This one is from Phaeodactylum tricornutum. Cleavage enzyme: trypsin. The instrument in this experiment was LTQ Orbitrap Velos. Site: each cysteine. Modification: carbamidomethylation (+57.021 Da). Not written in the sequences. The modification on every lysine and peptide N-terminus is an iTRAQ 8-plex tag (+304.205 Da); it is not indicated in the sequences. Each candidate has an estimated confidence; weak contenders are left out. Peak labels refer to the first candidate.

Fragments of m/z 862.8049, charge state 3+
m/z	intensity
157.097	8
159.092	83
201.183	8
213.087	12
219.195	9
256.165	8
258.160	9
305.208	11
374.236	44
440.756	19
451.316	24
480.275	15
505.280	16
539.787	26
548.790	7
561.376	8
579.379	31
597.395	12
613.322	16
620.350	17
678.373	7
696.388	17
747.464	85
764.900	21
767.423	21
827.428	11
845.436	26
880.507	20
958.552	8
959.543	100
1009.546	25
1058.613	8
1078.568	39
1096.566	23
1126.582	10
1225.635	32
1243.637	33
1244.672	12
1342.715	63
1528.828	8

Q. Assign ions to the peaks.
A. 159.092 imm W; 213.087 PD internal; 374.236 y5^2; 451.316 y1; 480.275 y7^2; 579.379 y3; 620.350 b3; 747.464 y5; 767.423 b4; 845.436 y13-NH3^2; 880.507 b5; 959.543 y7; 1009.546 b6; 1058.613 y8; 1078.568 b7-H2O; 1096.566 b7; 1225.635 b8-H2O; 1243.637 b8; 1342.715 b9

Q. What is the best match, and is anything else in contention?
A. {"TVDFLESFVWVPDPAGAK": "99%"}

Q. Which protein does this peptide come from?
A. SET domain-containing protein (PHATRDRAFT_42590, B7FNU8), residues 98 to 115.

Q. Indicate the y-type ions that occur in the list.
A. y1, y3, y5, y7 and y8.

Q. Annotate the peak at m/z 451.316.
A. At m/z 451.316 the ion is y1, which denotes the last residue (K), charge 1+.

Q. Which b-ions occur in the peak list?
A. b3, b4, b5, b6, b7, b8 and b9.